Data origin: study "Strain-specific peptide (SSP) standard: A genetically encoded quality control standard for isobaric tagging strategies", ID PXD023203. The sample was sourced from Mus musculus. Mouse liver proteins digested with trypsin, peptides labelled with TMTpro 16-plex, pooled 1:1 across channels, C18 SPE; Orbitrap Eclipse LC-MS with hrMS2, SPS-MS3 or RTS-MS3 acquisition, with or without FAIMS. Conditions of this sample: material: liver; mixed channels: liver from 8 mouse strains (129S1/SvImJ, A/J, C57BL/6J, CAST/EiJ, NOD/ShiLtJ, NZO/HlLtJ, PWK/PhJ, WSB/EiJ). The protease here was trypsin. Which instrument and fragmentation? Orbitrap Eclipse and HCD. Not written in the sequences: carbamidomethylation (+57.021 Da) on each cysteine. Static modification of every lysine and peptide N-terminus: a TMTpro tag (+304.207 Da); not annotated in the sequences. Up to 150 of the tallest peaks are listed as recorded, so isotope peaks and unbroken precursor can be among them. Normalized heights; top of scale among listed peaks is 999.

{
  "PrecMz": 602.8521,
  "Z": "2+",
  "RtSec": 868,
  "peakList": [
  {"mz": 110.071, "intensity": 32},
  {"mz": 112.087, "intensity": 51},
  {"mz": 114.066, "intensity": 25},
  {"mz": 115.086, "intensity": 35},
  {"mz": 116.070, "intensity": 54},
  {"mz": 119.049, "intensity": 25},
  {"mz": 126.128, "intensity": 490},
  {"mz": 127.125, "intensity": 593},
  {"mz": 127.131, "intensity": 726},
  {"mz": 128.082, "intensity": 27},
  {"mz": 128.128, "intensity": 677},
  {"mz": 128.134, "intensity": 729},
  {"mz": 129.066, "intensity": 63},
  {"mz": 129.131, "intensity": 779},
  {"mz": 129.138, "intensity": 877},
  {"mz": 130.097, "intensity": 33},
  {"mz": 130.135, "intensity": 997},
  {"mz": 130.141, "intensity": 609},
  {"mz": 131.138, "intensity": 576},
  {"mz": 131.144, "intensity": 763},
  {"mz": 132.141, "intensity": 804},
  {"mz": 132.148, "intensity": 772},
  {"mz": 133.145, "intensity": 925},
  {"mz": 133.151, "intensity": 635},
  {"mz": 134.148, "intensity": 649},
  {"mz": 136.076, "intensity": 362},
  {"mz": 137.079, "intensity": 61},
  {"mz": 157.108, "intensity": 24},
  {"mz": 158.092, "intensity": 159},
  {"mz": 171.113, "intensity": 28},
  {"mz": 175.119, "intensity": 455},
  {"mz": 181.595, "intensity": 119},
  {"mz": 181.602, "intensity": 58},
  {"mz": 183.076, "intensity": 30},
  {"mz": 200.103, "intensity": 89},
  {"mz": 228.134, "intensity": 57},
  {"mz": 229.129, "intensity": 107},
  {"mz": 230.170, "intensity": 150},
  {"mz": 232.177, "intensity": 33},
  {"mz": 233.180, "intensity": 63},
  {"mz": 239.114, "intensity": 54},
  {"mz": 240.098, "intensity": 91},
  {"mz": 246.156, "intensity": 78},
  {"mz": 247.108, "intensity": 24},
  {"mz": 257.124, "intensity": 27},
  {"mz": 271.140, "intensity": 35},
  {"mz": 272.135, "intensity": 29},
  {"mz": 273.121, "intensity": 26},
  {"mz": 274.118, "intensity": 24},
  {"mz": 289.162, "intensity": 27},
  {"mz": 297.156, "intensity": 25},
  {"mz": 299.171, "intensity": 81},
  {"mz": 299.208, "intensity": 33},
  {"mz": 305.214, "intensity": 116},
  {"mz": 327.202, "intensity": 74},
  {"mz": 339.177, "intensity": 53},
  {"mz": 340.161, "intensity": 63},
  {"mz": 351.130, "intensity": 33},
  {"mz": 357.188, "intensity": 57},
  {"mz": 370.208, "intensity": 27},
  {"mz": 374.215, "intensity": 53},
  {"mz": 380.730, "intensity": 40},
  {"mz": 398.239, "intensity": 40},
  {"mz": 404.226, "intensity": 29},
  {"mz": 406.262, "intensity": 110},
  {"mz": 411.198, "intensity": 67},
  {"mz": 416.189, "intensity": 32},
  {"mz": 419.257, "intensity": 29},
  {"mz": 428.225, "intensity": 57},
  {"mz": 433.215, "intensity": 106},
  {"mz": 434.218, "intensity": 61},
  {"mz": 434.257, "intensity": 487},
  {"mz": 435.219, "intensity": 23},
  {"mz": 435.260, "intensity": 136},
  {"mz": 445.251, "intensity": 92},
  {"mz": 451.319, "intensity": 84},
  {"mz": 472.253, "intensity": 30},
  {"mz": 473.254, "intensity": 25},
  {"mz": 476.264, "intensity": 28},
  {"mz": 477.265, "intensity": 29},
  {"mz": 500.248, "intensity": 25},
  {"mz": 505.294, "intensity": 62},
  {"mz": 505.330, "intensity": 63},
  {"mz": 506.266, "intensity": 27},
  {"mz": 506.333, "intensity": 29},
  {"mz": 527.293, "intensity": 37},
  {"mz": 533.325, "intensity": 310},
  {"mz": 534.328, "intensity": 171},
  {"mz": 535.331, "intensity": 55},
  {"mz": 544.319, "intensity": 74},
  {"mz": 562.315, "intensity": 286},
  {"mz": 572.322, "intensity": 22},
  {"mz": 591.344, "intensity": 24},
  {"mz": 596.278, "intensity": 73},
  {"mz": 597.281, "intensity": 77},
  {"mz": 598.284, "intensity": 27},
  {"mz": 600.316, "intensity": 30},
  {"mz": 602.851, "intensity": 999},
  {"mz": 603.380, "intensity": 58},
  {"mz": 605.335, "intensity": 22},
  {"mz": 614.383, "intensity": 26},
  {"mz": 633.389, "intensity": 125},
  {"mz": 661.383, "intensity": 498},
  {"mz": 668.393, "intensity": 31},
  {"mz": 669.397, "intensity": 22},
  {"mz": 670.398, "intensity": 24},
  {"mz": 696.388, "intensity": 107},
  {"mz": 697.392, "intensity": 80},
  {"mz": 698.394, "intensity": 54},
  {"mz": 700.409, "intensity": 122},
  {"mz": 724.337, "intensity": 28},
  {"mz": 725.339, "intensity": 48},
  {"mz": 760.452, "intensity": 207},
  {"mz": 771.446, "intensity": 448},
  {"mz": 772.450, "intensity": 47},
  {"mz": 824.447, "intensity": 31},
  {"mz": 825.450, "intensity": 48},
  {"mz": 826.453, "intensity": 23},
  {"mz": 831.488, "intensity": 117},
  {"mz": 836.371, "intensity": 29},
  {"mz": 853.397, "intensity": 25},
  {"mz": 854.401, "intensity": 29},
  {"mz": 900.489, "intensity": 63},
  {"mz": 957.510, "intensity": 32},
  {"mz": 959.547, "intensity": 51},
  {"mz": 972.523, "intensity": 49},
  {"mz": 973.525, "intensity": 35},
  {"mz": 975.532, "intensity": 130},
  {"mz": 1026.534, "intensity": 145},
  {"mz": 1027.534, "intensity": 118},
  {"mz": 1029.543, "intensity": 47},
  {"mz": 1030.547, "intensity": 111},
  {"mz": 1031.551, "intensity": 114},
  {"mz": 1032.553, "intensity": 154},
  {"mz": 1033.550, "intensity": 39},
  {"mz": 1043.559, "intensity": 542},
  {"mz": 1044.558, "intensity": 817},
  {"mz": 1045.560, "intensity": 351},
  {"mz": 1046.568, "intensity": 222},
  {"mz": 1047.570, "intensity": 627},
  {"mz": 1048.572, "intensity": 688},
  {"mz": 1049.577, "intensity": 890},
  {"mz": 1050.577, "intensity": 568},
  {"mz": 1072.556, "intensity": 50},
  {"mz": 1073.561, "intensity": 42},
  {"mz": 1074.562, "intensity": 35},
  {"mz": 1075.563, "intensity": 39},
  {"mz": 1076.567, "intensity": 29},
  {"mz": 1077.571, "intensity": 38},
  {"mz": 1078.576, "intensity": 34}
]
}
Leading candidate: EAGVVAQAR
Reliability: 0.99
Calculated mass: 1203.6896 Da | Precursor error: +0.0 ppm | Bonds covered: 8 of 8 | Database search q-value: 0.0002 | Source protein: NAD-capped RNA hydrolase NUDT12 (Nudt12, Q9DCN1) | Protein's organism: Mus musculus | Residues whose order the peaks leave open: none
Fragment matches:
112.09  immonium R-NH3
126.13  reporter ion
127.13  reporter ion
127.13  reporter ion
128.13  reporter ion
128.13  reporter ion
129.13  reporter ion
129.14  reporter ion
130.14  reporter ion
130.14  reporter ion
131.14  reporter ion
131.14  reporter ion
132.14  reporter ion
132.15  reporter ion
133.15  reporter ion
133.15  reporter ion
134.15  reporter ion
157.11  y1-H2O
158.09  y1-NH3
175.12  y1
228.13  int. AGV
229.13  y2-NH3
246.16  y2
271.14  int. AQA
299.17  int. VAQ
305.21  whole tag
327.20  int. AGVV
357.19  y3-NH3
370.21  int. VAQA
374.22  y3
398.24  int. VVAQ
406.26  a1
428.23  y4-NH3
434.26  b1
435.26  b1 isotope
445.25  y4
505.29  b2
527.29  y5-NH3
544.32  y5
562.32  b3
602.85  parent²⁺
633.39  a4
661.38  b4
700.41  y7
760.45  b5
771.45  y8
772.45  y8 isotope
831.49  b6
959.55  b7